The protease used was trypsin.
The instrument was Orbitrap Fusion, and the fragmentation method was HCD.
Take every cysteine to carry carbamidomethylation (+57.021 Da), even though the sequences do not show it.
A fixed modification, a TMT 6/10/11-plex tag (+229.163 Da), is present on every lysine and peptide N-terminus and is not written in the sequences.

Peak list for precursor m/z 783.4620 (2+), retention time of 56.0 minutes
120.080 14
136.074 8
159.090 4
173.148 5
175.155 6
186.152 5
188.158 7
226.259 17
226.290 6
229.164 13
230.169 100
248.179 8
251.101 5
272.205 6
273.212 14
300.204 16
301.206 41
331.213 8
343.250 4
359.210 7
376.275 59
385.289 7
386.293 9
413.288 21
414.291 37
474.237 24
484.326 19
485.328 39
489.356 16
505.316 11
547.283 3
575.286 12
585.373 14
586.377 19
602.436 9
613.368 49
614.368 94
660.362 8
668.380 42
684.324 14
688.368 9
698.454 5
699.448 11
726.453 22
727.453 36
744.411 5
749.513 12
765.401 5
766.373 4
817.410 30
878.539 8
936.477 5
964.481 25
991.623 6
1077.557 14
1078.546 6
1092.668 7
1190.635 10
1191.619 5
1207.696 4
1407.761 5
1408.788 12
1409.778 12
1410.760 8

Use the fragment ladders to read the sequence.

The precursor sits at m/z 783.4620 with charge 2+, so the neutral mass is 1564.909 Da.

Take water plus a proton (19.018) as the start and read the y series from the C-terminus:
y1 376.275: +357.257 = K(+229.16)
y2 489.356: +113.081 = L/I
y3 602.436: +113.080 = L/I
y4 749.513: +147.077 = F
y5 878.539: +129.026 = a mass that would fit E
y6 991.623: +113.084 = L/I
y7 1092.668: +101.045 = T
y8 1207.696: +115.028 = D
Gap between the last y ion and the whole peptide (MH+): 358.22 = E with the terminal +229.16

The b series goes from the N-terminus, and its starting value is a proton (1.007):
b1 359.210: +358.203 = E with the terminal +229.16
b2 474.237: +115.027 = D
b3 575.286: +101.049 = T
b4 688.368: +113.082 = L/I
b5 817.410: +129.042 = a mass that would fit E
b6 964.481: +147.071 = F
b7 1077.557: +113.076 = L/I
b8 1190.635: +113.078 = L/I
Step from the last b ion to MH+ less water: 357.27 = K(+229.16)

Partial sequence: EDTL<129.042>FLLK. Leu and Ile weigh the same, so both are written L.

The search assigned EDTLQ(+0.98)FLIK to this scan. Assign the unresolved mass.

Gap 129.042 -> Q(+0.98) (129.043)
Its calculated mass is 1564.912 Da, and the precursor gives 1564.909.

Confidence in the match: near certain
Peaks accounted for: 376.275 y1, 489.356 y2, 602.436 y3, 749.513 y4, 878.539 y5, 991.623 y6, 1092.668 y7, 1207.696 y8, 359.210 b1, 474.237 b2, 575.286 b3, 688.368 b4, 817.410 b5, 964.481 b6, 1077.557 b7, 1190.635 b8, 331.213 a1, 547.283 a3, 936.477 a6, 120.080 imm. F, 230.169 whole tag